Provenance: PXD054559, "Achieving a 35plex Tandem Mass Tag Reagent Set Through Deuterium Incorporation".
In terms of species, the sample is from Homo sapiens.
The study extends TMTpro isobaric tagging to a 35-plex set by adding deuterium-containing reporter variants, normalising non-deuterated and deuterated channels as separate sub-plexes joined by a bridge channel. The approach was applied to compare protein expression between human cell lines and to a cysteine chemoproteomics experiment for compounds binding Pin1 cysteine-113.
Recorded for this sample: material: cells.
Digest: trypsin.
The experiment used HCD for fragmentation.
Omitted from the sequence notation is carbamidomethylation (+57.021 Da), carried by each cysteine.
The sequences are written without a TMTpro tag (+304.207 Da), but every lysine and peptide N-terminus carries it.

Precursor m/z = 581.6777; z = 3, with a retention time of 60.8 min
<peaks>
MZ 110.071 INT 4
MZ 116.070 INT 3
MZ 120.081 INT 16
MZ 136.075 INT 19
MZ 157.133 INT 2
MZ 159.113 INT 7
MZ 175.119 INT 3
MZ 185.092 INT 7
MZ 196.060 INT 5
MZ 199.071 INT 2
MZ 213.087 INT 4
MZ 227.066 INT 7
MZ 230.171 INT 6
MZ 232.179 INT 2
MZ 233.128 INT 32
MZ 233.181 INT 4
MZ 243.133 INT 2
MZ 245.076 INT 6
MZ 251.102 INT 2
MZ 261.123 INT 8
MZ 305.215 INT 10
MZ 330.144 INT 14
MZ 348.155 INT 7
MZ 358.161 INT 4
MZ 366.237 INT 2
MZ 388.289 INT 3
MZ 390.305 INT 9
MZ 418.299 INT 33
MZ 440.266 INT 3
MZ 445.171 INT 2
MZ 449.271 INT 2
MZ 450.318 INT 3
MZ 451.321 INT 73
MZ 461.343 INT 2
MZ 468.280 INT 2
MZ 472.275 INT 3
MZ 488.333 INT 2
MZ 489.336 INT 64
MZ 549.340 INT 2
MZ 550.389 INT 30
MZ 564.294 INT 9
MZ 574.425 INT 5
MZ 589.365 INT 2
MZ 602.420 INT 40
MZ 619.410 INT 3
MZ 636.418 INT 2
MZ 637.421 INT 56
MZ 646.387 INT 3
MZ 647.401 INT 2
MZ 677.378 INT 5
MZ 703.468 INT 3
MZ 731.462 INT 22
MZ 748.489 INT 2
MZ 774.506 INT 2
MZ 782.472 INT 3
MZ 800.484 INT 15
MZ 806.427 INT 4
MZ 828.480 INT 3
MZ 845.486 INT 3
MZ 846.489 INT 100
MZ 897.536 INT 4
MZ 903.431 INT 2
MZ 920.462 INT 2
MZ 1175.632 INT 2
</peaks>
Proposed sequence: IAIEDPYSVK (confidence 0.99)
Theoretical neutral mass: 1742.0111 Da
Backbone bonds with an ion: 9 of 9
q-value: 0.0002
From protein: Terminal uridylyltransferase 7 (TUT7, Q5VYS8)
Species: Homo sapiens
Precursor neutral mass: 1742.011 Da
Identified fragments: b5 = 846.489; y1 = 451.321; b2 = 489.336; y3 = 637.421; b3 = 602.420; b1 = 418.299; PY-CO internal = 233.128; y2 = 550.389; b4 = 731.462; Imm-Y = 136.075; y4 = 800.484; PYS-H2O internal = 330.144; intact tag = 305.215; a1 = 390.305; PY internal = 261.123; ED-H2O internal = 227.066; DP-CO internal = 185.092; PYS internal = 348.155; ED internal = 245.076; a3 = 574.425; y5 = 897.536; IED internal = 358.161; DP internal = 213.087; b5-H2O = 828.480; a4 = 703.468; y4-H2O = 782.472; y3-H2O = 619.410; y5-H2O^2 = 440.266; YS internal = 251.102; y5^2 = 449.271; IE internal = 243.133; b8-H2O = 1175.632; a2 = 461.343